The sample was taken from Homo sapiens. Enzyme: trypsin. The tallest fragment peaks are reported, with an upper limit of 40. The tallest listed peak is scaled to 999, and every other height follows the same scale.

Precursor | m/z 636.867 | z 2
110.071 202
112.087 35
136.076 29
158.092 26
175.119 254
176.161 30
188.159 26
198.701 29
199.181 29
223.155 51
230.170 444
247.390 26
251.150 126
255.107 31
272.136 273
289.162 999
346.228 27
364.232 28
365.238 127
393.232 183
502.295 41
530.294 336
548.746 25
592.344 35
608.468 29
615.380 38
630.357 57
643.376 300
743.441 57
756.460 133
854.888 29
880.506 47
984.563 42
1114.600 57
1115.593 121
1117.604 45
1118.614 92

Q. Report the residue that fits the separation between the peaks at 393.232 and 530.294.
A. gap=137.062; residue=histidine (H); residue mass=137.059

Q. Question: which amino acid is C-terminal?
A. It is arginine (R).

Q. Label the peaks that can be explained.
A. 175.119 is y1; 289.162 is y2; 630.357 is y5; 743.441 is y6; 880.506 is y7; 393.232 is b1; 530.294 is b2; 643.376 is b3; 756.460 is b4; 984.563 is b6; 158.092 is y1-NH3; 272.136 is y2-NH3; 365.238 is a1; 502.295 is a2; 615.380 is a3; 223.155 is int HL-CO; 251.150 is int HL; 364.232 is int HLI; 110.071 is imm. H; 112.087 is imm. R-NH3; 136.076 is imm. Y; 230.170 is whole tag

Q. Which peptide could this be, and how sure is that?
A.
  [TMT6plex]-YHLIIDNR	0.99

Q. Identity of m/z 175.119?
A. m/z 175.119 is due to y1, that is, the last residue (R), charge 1+.

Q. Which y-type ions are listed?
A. y1, y2, y5, y6 and y7.

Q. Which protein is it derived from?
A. 5'-AMP-activated protein kinase catalytic subunit alpha-2 (PRKAA2, P54646), residues 324 to 331 (shared; other genes: 1).

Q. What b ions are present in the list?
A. b1, b2, b3, b4 and b6.